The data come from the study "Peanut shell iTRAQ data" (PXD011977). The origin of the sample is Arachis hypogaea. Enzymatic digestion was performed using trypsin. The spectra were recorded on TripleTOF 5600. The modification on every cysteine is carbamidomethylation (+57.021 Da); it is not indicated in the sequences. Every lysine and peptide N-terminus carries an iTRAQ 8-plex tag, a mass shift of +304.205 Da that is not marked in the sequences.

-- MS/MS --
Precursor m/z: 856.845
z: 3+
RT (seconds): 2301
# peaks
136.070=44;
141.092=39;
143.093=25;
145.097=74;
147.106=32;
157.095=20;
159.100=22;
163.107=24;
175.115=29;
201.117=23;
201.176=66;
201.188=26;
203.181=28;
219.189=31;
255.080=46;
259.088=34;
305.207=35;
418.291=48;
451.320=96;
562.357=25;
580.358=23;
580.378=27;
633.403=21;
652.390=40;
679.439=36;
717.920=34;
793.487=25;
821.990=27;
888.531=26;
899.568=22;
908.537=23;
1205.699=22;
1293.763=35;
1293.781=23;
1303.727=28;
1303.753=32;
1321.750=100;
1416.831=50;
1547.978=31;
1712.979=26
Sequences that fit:
* ILRPDATYSILIDNVEK | very strong
Chemical formula: C102[13C]14H194N28[15N]2O34; Share of listed intensity explained: 41%; Cleavages seen: 8 of 16; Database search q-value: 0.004; Precursor neutral mass: 2567.513 Da; Peptide ends: one end was not made by the enzyme; Residues whose order the peaks leave open: L2-D5, A6-S9, L11-D13
Identified fragments: 451.320 = y1, 580.358 = y2, 679.439 = y3, 793.487 = y4, 418.291 = b1, 899.568 = b5, 1321.750 = b9, 717.920 = b10^2, 888.531 = b13^2, 562.357 = y2-H2O, 1303.727 = b9-H2O, 1416.831 = b10-H2O, 821.990 = b12-H2O^2, 1293.763 = a9